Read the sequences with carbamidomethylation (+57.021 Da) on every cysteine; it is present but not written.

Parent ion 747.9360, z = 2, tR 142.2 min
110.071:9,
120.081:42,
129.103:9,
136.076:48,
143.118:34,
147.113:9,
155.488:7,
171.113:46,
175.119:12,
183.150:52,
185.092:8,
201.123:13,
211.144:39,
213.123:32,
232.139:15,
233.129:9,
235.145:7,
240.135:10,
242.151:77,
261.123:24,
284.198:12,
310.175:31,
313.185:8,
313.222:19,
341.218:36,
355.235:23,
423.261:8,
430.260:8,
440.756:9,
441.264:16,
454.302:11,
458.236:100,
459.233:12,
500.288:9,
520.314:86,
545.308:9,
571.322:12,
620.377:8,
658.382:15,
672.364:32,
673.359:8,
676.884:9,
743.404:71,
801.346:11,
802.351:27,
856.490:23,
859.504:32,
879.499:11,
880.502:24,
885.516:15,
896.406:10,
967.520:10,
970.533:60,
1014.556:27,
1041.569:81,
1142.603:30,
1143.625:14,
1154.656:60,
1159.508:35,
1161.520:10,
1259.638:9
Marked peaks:
  175.119 y1
  232.139 y2
  458.236 y4
  571.322 y5
  672.364 y6
  743.404 y7
  856.490 y8
  970.533 y9
  1041.569 y10
  1154.656 y11
  171.113 b2
  242.151 b3
  341.218 b4
  454.302 b5
  143.118 a2
  313.222 a4
  183.150 int. IP-CO
  211.144 int. IP
  284.198 int. AVL
  355.235 int. AVLA
Assignment: AVAVLANLATIPEGR [99%]
Error: +0.6 ppm
Precursor neutral mass: 1493.857 Da

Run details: Protease: trypsin. The peptides were measured on Q Exactive.